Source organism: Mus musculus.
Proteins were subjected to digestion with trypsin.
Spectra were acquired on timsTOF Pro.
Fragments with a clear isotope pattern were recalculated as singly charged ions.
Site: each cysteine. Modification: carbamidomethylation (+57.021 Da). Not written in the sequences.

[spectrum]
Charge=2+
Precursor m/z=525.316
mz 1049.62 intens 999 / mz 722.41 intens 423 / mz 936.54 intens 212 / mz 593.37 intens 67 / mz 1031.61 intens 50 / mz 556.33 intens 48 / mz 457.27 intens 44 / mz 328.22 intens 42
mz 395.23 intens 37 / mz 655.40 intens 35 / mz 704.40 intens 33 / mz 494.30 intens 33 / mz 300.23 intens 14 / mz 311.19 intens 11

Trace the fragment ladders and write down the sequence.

The precursor appears at m/z 525.316 with charge 2+; its neutral mass is 1048.617 Da.

y ions read from the C-terminal end; the starting point is water plus a proton (19.018):
y? 395.23: +376.21 = residues not identified by this step
y? 494.30: +99.07 = V
y? 593.37: +99.07 = V
y? 722.41: +129.04 = E
y? 936.54: +214.13 = a gap that may be L/I + T (this step gives no order)
Gap between the last y ion and the whole peptide (MH+): 113.08 = L/I

The b ladder begins at 1.007 (a proton) and is read from the N-terminus:
b? 328.22: +327.21 = residues not identified by this step
b? 457.27: +129.05 = E
b? 556.33: +99.06 = V
b? 655.40: +99.07 = V
From the end of the b ladder to the whole peptide (MH+, less water): 376.21 = residues not identified by this step

So far the sequence reads L<gap 214.13>EVV<gap 376.21>, with masses in place of the unread parts. Leu and Ile weigh the same, so both are written L.

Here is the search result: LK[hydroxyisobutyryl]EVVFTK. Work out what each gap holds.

Gap 214.13 -> K[hydroxyisobutyryl] (214.132)
Gap 376.21 -> FTK (376.211)
Calculated mass 1048.617 Da; observed 1048.617 Da.

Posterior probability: 0.90
Peak assignments: a2 (300.23), b2-NH3 (311.19), b2 (328.22), y3 (395.23), b3 (457.27), y4 (494.30), b4 (556.33), y5 (593.37), b5 (655.40), y6-H2O (704.40), y6 (722.41), y7 (936.54), parent (1049.62)